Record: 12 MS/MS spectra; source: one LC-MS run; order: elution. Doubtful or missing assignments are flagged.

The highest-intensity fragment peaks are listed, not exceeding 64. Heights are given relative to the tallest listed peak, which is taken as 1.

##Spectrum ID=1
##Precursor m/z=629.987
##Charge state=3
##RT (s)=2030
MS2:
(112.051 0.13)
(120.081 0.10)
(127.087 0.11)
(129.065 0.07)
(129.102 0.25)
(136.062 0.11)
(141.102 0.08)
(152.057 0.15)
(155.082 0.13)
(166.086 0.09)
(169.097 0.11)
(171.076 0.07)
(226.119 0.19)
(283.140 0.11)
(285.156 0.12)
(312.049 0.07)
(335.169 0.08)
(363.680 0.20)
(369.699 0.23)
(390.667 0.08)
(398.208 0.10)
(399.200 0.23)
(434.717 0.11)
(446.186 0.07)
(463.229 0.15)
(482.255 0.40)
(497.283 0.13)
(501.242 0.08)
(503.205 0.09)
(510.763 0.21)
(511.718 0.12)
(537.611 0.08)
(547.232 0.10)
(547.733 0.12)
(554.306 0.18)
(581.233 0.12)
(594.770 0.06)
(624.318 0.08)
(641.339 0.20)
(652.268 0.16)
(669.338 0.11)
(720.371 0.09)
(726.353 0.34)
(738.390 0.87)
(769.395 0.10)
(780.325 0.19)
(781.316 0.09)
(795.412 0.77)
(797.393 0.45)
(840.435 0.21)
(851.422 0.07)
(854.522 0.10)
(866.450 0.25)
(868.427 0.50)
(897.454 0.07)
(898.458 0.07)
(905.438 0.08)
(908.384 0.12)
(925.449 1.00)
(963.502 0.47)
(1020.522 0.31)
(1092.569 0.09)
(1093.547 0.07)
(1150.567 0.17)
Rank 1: no peptide assigned
Precursor neutral mass: 1886.939 Da

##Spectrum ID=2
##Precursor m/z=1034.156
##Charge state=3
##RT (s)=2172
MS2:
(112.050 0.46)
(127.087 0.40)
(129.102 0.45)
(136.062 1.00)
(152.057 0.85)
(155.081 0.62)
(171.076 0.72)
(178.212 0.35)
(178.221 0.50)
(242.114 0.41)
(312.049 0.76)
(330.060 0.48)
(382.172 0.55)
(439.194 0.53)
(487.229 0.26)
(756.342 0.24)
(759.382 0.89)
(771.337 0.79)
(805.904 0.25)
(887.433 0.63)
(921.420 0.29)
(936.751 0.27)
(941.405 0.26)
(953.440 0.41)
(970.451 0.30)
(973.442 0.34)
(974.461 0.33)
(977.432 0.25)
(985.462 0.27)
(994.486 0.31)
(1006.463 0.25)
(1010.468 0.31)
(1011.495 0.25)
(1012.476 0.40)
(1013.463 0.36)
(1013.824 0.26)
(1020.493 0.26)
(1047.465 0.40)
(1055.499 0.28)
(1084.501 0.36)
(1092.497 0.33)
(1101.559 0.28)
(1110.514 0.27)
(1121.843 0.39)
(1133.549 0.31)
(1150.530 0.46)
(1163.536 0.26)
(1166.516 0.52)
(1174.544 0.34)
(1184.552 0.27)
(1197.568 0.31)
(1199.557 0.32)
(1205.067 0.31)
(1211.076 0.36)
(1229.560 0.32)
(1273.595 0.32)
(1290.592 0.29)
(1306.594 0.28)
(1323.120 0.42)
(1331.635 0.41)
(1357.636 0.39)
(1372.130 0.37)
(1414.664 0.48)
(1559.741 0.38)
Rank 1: no reliable match
Precursor neutral mass: 3099.446 Da

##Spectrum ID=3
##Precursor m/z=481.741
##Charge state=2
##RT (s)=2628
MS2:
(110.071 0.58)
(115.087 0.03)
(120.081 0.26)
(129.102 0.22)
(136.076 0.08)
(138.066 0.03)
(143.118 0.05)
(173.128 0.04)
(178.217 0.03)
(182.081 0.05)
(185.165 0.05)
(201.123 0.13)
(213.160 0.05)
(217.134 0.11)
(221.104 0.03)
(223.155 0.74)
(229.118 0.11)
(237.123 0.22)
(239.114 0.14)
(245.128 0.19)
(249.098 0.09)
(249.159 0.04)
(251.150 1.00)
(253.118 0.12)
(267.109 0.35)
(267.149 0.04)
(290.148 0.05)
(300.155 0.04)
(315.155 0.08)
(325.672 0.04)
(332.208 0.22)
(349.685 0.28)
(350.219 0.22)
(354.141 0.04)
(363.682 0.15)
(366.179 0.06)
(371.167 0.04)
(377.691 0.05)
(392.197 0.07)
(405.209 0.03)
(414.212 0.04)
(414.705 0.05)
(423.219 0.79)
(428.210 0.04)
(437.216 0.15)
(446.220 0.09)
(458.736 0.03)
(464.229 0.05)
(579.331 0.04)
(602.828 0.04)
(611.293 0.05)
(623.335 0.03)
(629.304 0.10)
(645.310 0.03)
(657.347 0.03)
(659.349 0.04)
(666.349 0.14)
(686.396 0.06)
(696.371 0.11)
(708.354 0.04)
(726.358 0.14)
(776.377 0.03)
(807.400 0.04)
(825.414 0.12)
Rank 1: HESKPFFA (probable, 95%)
PTMs: none
Formula: C46H63N11O12
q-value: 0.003
Precursor neutral mass: 961.467 Da
Peaks accounted for: 110.071 imm. H; 120.081 imm. F; 237.123 y2; 239.114 a2; 249.098 b2-18; 267.109 b2; 290.148 b5^2; 354.141 b3; 363.682 b6^2; 366.179 y3-18; 392.197 internal-PFF; 428.210 b7-18^2; 437.216 b7^2; 464.229 b4-18; 696.371 y6; 726.358 b6; 807.400 y7-18; 825.414 y7

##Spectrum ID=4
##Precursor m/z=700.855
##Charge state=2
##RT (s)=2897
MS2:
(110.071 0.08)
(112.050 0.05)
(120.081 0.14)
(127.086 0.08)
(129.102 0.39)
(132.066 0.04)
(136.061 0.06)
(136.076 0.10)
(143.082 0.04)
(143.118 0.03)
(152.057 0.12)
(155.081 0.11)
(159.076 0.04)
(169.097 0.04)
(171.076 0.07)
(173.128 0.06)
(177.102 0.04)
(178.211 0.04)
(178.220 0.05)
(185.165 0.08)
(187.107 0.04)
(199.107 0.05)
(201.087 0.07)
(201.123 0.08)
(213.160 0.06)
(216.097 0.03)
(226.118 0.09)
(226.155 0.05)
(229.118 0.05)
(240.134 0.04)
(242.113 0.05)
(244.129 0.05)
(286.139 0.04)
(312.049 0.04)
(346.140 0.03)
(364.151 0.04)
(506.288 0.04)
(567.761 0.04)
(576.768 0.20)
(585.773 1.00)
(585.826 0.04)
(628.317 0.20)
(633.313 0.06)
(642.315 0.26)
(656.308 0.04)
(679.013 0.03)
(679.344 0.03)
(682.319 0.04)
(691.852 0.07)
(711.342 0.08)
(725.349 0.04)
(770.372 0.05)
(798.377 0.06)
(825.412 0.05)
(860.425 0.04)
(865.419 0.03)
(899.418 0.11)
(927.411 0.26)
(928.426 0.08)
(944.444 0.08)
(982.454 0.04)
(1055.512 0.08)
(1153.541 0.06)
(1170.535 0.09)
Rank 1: (-17.03)-QDRISGASEKDIV (probable, 85%)
PTMs: cyclisation to pyroglutamate on the N-terminus
Formula: C58H97N17O23
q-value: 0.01
Precursor neutral mass: 1399.695 Da
Peaks accounted for: 213.160 y2-18; 216.097 internal-SGA; 576.768 b11-18^2; 585.773 b11^2; 633.313 b12-18^2; 642.315 b12^2; 691.852 precursor-18^2; 711.342 b7; 798.377 b8; 899.418 a9; 927.411 b9; 1055.512 b10; 1170.535 b11

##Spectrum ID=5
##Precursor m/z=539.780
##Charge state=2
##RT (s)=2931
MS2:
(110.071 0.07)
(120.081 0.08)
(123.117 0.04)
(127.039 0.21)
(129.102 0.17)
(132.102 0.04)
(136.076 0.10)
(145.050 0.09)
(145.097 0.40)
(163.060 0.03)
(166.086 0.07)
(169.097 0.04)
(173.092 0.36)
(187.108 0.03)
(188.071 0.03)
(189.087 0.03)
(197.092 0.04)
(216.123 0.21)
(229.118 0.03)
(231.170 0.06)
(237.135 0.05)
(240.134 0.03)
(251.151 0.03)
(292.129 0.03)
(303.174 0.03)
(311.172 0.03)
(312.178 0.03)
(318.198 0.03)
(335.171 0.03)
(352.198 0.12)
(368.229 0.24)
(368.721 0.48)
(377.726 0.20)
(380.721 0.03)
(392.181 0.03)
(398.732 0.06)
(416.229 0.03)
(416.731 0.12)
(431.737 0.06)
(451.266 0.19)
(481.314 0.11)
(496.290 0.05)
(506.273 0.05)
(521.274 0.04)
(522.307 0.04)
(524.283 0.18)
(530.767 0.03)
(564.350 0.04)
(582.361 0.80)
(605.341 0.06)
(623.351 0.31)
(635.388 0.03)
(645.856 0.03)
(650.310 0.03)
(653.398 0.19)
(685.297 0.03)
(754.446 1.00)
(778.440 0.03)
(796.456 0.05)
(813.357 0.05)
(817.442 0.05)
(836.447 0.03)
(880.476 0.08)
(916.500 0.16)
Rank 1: unknown
Precursor neutral mass: 1077.545 Da

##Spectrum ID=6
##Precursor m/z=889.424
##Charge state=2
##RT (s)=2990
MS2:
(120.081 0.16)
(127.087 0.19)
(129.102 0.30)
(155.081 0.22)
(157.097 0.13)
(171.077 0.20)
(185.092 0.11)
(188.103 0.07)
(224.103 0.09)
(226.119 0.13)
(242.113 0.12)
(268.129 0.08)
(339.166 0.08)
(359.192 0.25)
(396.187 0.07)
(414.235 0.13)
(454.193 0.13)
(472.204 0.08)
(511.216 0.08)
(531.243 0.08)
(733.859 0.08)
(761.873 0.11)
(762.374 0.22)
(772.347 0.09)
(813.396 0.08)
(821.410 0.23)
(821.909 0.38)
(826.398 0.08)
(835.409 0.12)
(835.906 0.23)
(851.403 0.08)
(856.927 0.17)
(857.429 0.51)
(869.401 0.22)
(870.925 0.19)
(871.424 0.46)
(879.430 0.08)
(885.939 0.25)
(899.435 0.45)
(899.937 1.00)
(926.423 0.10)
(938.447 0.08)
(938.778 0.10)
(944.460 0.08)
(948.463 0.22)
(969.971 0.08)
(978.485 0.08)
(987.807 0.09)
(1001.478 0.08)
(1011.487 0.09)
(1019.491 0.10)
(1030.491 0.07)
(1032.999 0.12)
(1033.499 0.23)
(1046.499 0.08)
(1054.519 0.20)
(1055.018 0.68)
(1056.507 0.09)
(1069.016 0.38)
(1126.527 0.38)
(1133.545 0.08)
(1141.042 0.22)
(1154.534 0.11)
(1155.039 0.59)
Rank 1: no reliable match
Precursor neutral mass: 1776.833 Da

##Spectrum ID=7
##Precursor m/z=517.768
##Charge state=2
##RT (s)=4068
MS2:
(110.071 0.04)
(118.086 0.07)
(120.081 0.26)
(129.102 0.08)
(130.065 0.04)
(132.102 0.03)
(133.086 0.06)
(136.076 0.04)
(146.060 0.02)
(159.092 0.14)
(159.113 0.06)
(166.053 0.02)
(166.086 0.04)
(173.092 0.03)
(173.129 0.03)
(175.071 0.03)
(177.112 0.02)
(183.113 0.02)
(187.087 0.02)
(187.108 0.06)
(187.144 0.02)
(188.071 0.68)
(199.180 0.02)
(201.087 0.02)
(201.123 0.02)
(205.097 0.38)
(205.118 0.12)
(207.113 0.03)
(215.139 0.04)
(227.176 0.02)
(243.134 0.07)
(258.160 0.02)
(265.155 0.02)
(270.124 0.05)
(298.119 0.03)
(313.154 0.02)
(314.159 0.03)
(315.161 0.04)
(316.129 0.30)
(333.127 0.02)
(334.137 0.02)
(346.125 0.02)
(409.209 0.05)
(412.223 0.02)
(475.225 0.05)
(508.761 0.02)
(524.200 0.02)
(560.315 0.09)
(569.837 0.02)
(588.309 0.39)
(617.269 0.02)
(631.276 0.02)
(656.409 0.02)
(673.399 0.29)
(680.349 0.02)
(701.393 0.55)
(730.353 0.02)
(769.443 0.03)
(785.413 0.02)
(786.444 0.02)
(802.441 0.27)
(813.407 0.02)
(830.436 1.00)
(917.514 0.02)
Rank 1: RSSSGLLEW (probable, 90%)
PTMs: none
Formula: C45H71N13O15
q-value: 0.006
Precursor neutral mass: 1033.521 Da
Peaks accounted for: 159.092 imm. W; 175.071 internal-SS; 187.087 y1-18; 199.180 internal-LL-28; 205.097 y1; 215.139 internal-LE-28; 227.176 internal-LL; 243.134 internal-LE; 316.129 y2-18; 334.137 y2; 475.225 b5; 508.761 precursor-18^2; 560.315 a6; 588.309 b6; 673.399 a7; 701.393 b7; 802.441 a8; 813.407 b8-17; 830.436 b8

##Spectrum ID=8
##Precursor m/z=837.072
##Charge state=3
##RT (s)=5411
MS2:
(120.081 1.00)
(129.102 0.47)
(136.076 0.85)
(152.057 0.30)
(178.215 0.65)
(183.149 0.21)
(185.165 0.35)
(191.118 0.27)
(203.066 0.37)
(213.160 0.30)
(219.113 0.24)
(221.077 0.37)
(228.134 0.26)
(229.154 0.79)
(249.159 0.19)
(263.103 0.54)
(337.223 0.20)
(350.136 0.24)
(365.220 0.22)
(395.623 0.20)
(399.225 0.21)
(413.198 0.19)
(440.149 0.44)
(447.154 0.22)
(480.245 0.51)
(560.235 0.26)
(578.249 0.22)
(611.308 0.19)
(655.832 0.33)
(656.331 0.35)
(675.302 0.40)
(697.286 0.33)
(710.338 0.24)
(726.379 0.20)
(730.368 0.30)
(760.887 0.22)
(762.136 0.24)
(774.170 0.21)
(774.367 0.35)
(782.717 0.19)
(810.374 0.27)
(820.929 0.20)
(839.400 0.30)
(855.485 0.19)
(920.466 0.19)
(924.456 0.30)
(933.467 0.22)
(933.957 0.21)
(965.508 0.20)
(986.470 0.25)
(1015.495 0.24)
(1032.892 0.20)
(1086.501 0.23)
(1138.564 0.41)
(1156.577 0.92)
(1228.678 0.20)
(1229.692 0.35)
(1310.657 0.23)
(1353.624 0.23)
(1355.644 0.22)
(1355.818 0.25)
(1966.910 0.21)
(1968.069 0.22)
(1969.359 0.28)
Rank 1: FAVQFHPEVTPGPIDTEYLFDS (probable, 90%)
PTMs: none
Formula: C118H165N25O36
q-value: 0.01
Precursor neutral mass: 2508.194 Da
Peaks accounted for: 120.081 imm. F; 136.076 imm. Y; 191.118 a2; 203.066 y2-18; 219.113 b2; 221.077 y2; 350.136 y3-18; 365.220 internal-PGPI; 480.245 internal-PGPID; 655.832 b12^2; 656.331 b12^2 isotope; 730.368 b6; 924.456 b17-18^2; 933.467 b17^2; 1138.564 b10-18; 1156.577 b10; 1310.657 b12; 1353.624 y12

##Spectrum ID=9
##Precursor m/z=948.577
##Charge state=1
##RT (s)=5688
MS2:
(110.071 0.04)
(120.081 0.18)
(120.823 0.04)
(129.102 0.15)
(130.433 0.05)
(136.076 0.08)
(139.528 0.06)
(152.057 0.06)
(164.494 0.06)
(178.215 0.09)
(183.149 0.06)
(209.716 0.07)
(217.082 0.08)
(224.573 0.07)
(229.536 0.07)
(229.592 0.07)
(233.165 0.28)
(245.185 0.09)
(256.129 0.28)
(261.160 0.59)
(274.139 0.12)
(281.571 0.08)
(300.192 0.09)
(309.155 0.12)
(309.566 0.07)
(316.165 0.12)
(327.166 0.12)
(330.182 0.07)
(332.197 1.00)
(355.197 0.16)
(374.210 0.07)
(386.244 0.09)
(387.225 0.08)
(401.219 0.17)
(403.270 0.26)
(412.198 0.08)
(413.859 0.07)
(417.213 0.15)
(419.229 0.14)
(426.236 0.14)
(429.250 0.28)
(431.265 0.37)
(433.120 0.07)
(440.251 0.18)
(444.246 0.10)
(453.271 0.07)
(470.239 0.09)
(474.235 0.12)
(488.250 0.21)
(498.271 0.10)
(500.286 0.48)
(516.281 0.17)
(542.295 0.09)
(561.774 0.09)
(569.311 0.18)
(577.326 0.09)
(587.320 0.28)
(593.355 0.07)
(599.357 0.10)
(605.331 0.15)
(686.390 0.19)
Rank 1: FLAVSSVLL (probable, 90%)
PTMs: none
Formula: C46H77N9O12
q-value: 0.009
Precursor neutral mass: 947.570 Da
Peaks accounted for: 120.081 imm. F; 233.165 a2; 245.185 y2; 256.129 internal-VSS-18; 261.160 b2; 274.139 internal-VSS; 300.192 internal-SVL; 332.197 b3; 387.225 internal-SSVL; 403.270 a4; 431.265 b4; 500.286 b5-18; 587.320 b6-18; 605.331 b6; 686.390 b7-18

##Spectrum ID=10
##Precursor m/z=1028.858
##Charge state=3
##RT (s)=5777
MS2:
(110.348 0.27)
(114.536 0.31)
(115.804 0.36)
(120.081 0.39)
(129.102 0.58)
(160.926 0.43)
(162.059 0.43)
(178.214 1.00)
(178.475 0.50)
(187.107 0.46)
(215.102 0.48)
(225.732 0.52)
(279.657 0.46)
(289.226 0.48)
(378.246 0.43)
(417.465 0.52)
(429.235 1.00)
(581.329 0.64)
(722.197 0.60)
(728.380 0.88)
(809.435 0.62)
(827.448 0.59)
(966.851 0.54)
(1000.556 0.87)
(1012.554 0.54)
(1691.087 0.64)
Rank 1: no peptide assigned
Precursor neutral mass: 3083.552 Da

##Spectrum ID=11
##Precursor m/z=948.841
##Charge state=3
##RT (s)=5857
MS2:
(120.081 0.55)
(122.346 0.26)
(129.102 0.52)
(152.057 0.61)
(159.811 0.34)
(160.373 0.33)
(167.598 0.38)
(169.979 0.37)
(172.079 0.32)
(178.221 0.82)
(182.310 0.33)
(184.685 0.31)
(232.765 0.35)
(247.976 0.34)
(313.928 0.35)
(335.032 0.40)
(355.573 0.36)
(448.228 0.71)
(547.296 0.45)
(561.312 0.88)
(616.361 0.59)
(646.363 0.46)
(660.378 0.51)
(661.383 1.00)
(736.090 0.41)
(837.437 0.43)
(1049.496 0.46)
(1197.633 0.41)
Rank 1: unassigned
Precursor neutral mass: 2843.501 Da

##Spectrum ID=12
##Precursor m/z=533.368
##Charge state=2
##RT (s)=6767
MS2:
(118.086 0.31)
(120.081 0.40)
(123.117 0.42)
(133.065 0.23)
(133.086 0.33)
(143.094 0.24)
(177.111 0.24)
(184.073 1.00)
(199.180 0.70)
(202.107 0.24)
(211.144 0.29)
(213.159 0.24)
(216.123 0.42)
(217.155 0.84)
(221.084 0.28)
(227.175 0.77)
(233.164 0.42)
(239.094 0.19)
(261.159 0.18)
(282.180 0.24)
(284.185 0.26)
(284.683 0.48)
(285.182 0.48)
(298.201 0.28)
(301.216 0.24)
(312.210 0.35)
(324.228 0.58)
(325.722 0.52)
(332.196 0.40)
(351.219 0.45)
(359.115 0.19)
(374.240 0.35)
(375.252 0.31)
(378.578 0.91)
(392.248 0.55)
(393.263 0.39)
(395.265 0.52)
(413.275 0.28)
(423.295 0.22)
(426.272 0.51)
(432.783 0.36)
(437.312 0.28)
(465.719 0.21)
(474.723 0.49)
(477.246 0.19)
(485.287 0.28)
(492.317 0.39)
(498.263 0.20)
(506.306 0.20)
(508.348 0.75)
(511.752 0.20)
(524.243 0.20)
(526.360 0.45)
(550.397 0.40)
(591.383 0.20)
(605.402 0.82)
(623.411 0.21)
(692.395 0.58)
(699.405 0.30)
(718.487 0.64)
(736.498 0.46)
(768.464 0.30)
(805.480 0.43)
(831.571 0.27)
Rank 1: ILLSVPLLVV (probable, 95%)
PTMs: none
Formula: C53H96N10O12
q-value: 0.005
Precursor neutral mass: 1064.721 Da
Peaks accounted for: 118.086 y1; 199.180 a2; 217.155 y2; 227.175 b2; 324.228 internal-PLL; 413.275 internal-LLSV; 423.295 internal-VPLL; 508.348 b5-18; 526.360 b5; 605.402 b6-18; 623.411 b6; 718.487 b7-18; 736.498 b7; 831.571 b8-18

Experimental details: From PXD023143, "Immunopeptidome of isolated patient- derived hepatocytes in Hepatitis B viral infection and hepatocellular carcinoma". Sample origin: Homo sapiens. Sample details: extract: HLA-I bound peptides (immunoprecipitation). Protease digestion: not performed. Fragmentation was carried out by HCD, with Orbitrap Fusion Lumos as the instrument.